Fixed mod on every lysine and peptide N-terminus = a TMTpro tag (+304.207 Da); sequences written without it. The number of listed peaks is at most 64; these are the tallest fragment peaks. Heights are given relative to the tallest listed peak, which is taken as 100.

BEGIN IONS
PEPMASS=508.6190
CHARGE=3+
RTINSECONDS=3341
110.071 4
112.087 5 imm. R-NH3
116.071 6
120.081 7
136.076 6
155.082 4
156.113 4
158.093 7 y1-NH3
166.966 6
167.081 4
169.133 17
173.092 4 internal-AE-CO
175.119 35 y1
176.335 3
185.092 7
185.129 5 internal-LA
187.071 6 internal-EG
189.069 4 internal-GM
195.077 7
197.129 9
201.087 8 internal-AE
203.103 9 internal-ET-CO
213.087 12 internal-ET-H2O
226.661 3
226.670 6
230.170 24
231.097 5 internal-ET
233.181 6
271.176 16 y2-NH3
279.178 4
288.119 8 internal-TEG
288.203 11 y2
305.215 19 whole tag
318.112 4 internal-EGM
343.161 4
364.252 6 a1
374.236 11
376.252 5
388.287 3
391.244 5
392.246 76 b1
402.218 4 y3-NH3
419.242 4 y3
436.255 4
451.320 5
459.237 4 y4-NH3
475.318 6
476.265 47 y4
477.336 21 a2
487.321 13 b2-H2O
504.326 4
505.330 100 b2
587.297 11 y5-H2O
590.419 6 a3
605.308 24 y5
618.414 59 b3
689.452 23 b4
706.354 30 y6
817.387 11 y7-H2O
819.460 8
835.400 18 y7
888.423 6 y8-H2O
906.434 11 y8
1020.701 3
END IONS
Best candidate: SILAETEGMLR - very high, 99%
Formula: C59[13C]7H115N15[15N]2O21S
Monoisotopic mass: 1522.8350 Da
Share of listed intensity explained: 77%
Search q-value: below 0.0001
Taxon: Homo sapiens
Observed mass: 1522.835 Da

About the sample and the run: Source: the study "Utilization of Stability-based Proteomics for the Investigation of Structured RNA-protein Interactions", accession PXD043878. Sample source (organism): Homo sapiens. Conditions of this sample: strain: LNCaP; material: nuclear lysate. Digestion: trypsin. Instrument used: Orbitrap Exploris 480. Fragmentation used: HCD.